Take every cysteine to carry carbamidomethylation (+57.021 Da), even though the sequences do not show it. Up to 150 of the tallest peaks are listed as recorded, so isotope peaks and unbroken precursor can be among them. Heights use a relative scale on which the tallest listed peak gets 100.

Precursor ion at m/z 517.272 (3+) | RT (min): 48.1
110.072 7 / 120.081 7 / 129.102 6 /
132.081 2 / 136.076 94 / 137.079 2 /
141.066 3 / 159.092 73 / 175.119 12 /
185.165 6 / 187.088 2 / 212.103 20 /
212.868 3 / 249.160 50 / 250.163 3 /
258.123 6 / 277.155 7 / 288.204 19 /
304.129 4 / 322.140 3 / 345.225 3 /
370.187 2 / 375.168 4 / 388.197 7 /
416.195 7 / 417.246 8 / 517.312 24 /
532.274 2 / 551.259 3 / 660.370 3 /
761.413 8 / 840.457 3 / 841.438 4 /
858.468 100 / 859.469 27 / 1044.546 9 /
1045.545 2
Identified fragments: y1 +R (175.119), y2 +L (288.204), y3 +E (417.246), y4 +D (532.274), y5 +K (660.370), y6 +T (761.413), y7 +P (858.468), y8 +W (1044.546), b2 +IY (277.155), y7-H2O (840.457), y7-NH3 (841.438), a2 (249.160), int(AW) (258.123), int(YGT-H2O) (304.129), int(YGT) (322.140), int(GTAW) (416.195), immonium Y (136.076), immonium W (159.092), immonium Y 13C (137.079), a2 13C (250.163), y7 13C (859.469), y8 13C (1045.545)
Peptide call: IYGTAWPTKDELR
Probability correct: 0.99
Modifications: none | Chemical formula: C71H108N18O21 | Share of listed intensity explained: 82% | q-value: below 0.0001 | Source protein: Threonine--tRNA ligase (thrS, A0A147F646) | Residues: 222-234 | Neutral mass: 1548.794 Da

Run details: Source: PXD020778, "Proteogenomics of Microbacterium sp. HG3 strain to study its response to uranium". Material from Microbacterium sp. was analysed. Conditions of this sample: strain: HG3. Protein digestion was performed with trypsin. The mass spectrometer was Q Exactive HF.